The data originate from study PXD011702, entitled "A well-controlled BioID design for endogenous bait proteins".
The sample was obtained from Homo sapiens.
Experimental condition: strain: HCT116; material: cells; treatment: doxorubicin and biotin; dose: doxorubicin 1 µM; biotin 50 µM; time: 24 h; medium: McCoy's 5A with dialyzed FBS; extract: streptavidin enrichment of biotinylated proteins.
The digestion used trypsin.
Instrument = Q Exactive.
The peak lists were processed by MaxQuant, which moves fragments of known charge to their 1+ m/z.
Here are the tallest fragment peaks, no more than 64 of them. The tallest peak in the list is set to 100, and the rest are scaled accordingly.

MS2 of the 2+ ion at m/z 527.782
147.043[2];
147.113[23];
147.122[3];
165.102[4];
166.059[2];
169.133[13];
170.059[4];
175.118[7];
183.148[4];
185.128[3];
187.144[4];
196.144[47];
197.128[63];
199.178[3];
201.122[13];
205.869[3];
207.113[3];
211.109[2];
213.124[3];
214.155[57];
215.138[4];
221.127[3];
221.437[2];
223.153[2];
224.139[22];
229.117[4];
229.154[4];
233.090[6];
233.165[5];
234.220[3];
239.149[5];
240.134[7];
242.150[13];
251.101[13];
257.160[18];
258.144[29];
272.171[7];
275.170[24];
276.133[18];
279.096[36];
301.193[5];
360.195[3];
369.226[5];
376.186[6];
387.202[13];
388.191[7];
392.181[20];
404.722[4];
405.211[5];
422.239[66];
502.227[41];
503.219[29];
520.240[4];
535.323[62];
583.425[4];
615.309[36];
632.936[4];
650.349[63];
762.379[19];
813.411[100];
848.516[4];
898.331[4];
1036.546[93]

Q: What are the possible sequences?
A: QIYDIFQK
Certainty: very high

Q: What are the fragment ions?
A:
mz,ion
147.113,y1 +K
275.170,y2 +Q
422.239,y3 +F
535.323,y4 +I
650.349,y5 +D
813.411,y6 +Y
242.150,b2 +QI
405.211,b3 +Y
520.240,b4 +D
257.160,y2-H2O
258.144,y2-NH3
224.139,b2-H2O
387.202,b3-H2O
388.191,b3-NH3
502.227,b4-H2O
503.219,b4-NH3
615.309,b5-H2O
762.379,b6-H2O
214.155,a2
201.122,int. DI-CO
229.117,int. DI
251.101,int. YD-CO
276.133,int. FQ
279.096,int. YD
376.186,int. DIF
392.181,int. IYD